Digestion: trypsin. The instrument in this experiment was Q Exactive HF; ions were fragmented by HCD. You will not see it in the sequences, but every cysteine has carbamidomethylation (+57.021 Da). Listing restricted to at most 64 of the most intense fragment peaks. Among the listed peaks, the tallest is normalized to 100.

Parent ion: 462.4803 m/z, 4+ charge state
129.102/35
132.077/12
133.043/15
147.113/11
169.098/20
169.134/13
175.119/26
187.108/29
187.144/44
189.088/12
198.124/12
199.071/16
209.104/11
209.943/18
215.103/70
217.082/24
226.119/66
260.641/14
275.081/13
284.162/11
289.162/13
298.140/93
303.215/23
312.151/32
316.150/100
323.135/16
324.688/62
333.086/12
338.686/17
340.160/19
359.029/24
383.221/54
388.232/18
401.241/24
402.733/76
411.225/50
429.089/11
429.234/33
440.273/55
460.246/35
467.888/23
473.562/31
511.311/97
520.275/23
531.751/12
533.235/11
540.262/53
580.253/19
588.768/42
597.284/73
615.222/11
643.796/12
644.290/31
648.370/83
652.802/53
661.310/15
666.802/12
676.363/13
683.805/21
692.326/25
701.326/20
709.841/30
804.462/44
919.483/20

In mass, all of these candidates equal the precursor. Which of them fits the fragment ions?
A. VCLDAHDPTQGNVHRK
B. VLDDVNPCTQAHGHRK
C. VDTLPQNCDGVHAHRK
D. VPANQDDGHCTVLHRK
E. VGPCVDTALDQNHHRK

C = VDTLPQNCDGVHAHRK. Counting the matched b and y ions gives 3 for A, 3 for B, 18 for C, 3 for D and 3 for E.

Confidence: 0.99
Peaks accounted for: 316.15 = b3; 511.31 = y4; 298.14 = b3-H2O; 648.37 = y5; 402.73 = y7^2; 597.28 = y10^2; 215.10 = b2; 226.12 = internal PQ; 324.69 = y5^2; 440.27 = y3; 652.80 = y11-NH3^2; 540.26 = y9^2; 411.23 = b4-H2O; 804.46 = y7; 588.77 = y10-NH3^2; 129.10 = y1-H2O; 460.25 = y8^2; 429.23 = b4; 473.56 = y12^3; 709.84 = y12^2; 187.11 = a2; 217.08 = internal DT; 401.24 = a4; 303.22 = y2; 701.33 = y12-NH3^2; 919.48 = y8; 340.16 = internal PQN; 199.07 = internal DT-H2O; 661.31 = y11^2; 133.04 = imm. C(cam); 275.08 = internal NC; 531.75 = y9-NH3^2; 198.12 = internal PQ-CO; 189.09 = internal DT-CO; 333.09 = internal CDG; 209.10 = internal HA; 147.11 = y1; 615.22 = internal PQNCD